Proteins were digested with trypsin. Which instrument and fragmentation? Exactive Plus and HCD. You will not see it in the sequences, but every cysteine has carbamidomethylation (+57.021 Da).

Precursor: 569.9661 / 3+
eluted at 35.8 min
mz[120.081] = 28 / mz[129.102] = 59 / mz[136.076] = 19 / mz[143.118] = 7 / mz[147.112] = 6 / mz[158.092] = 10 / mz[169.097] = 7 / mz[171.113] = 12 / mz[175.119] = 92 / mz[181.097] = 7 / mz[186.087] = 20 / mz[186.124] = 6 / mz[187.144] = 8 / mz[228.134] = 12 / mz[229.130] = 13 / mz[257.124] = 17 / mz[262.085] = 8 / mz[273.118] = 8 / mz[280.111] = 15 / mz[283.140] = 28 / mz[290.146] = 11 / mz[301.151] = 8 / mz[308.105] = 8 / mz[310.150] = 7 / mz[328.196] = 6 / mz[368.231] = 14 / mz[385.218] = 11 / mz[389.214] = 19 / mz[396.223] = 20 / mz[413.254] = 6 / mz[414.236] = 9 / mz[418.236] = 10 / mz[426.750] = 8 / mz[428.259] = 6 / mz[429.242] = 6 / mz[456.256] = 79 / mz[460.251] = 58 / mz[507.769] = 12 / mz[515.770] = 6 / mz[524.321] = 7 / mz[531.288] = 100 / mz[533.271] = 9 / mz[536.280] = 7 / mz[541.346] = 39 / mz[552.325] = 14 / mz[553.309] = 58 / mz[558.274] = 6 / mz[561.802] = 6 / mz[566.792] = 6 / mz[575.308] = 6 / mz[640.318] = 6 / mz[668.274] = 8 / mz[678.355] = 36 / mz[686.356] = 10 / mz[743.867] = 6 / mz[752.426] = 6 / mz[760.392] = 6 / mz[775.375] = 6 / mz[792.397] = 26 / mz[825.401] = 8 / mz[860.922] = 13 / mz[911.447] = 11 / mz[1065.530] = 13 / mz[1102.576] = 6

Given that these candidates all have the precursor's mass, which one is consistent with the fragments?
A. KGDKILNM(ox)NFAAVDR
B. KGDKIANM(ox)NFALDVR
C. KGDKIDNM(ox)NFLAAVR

Answer: A
The number of matched b and y ions is 11 for A, 6 for B and 5 for C.

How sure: near certain, 99%
Fragment ions:
immonium F	120.081
int(AV-28)	143.118
y1-17	158.092
b2-17	169.097
int(AV)	171.113
y1	175.119
b2	186.124
int(LN)	228.134
int(NM(ox))	262.085
y2-17	273.118
b3-18	283.140
y2	290.146
b3	301.151
y3	389.214
int(GDKI)	414.236
b4	429.242
y4	460.251
b9^2	515.770
b5-18	524.321
y5	531.288
y6	678.355
b7-17	752.426
y7-17	775.375
y7	792.397